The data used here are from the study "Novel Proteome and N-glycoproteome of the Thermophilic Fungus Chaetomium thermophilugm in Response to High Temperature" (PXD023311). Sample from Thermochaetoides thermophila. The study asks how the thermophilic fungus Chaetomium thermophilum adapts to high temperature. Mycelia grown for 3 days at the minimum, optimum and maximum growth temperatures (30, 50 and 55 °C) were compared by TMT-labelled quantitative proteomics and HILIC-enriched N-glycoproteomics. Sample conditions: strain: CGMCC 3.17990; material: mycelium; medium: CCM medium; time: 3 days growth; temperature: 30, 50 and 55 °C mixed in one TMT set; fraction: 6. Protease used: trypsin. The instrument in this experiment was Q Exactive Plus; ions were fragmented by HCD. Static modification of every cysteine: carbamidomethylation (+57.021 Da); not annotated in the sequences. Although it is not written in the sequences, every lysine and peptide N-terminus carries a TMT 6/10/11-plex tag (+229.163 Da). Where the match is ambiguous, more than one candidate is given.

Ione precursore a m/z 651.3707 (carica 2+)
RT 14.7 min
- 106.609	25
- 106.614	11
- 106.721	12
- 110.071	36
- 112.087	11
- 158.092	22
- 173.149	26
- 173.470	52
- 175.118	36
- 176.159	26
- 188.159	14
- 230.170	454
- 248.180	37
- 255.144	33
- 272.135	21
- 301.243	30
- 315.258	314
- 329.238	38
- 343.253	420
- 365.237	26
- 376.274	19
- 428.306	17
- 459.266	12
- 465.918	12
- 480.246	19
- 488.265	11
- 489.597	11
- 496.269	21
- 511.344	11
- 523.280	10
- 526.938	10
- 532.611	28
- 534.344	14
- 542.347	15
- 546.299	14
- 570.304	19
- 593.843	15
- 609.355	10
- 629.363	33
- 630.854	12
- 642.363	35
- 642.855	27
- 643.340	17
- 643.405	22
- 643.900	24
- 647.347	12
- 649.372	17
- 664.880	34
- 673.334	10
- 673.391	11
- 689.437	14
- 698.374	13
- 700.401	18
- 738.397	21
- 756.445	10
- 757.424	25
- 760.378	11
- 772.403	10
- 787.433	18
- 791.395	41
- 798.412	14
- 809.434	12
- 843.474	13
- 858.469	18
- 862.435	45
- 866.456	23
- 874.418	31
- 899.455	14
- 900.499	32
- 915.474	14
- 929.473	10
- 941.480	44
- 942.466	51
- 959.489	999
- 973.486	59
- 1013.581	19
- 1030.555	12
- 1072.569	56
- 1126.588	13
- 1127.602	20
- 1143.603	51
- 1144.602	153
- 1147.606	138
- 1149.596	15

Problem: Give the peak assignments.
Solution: 175.118 [y1 +R], 459.266 [y5], 546.299 [y6 +S], 647.347 [y7 +T], 791.395 [y9 +GS], 862.435 [y10 +A], 959.489 [y11 +P], 480.246 [y11^2], 343.253 [b1 +I], 511.344 [b3 +PA], 756.445 [b6 +GST], 843.474 [b7 +S], 900.499 [b8 +G], 1013.581 [b9 +L], 158.092 [y1-NH3], 272.135 [y3-NH3], 941.480 [y11-H2O], 942.466 [y11-NH3], 315.258 [a1], 642.363 [parent-H2O^2], 642.855 [parent-NH3^2], 112.087 [immonium R-NH3], 230.170 [tag ion]

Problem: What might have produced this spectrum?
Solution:
1. IPAGSTSGLGGR (99%)
Probable co-eluting peptide: VVNMGGATAPR/2 at m/z 651.36, with 428.306 [b2], 542.347 [b3], 673.391 [b4], 760.378 [y8], 787.433 [b6], 858.469 [b7], 874.418 [y9], 973.486 [y10], 1030.555 [b9], 1127.602 [b10]